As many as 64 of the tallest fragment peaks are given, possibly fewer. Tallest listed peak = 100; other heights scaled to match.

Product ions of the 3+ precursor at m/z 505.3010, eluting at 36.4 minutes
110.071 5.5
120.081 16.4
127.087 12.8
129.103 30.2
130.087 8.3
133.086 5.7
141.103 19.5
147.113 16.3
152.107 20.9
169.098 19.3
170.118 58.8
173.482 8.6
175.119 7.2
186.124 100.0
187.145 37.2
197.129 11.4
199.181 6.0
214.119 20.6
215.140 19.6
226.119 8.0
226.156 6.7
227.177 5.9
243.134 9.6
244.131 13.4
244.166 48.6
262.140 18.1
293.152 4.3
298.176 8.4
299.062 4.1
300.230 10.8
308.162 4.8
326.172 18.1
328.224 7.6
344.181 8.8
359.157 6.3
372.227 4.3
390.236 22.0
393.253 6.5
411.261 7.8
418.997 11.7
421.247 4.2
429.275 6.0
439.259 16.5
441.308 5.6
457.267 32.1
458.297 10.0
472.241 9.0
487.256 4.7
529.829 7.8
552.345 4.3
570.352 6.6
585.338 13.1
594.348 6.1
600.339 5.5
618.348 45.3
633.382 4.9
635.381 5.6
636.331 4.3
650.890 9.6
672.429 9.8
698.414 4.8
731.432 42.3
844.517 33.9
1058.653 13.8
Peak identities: [(129.103, "y1-H2O"), (130.087, "y1-NH3"), (147.113, "y1"), (186.124, "a2"), (214.119, "b2"), (244.131, "y2-H2O"), (262.140, "y2"), (359.157, "int(DKD)"), (372.227, "y3-H2O"), (390.236, "y3"), (439.259, "int(LEK(+86.04)-H2O)"), (441.308, "int(K(+86.04)LI)"), (457.267, "int(LEK(+86.04))"), (472.241, "int(LDKD)"), (487.256, "y4-H2O"), (529.829, "y8²⁺"), (570.352, "int(LEK(+86.04)L)"), (594.348, "y9²⁺"), (600.339, "y5-H2O"), (618.348, "y5"), (650.890, "y10²⁺"), (731.432, "y6"), (844.517, "y7"), (1058.653, "y8")]
Candidate: NVLEK(+86.04)LILDKDK, probable
Modifications: hydroxyisobutyrylation on K5; Theoretical neutral mass: 1512.8763 Da; Share of listed intensity explained: 50%; Bond coverage: 9 of 11; Protein: Unconventional myosin-Va (Myo5a, Q99104); Position in protein: 729-740; Taxon: Mus musculus; Order not shown by the fragments: N1-V2, L8-D9

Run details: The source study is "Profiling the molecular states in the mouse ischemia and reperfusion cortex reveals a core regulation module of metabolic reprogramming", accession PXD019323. The sample originates from Mus musculus. Digestion protease: trypsin. Fragmentation by HCD; spectra measured on Q Exactive Plus.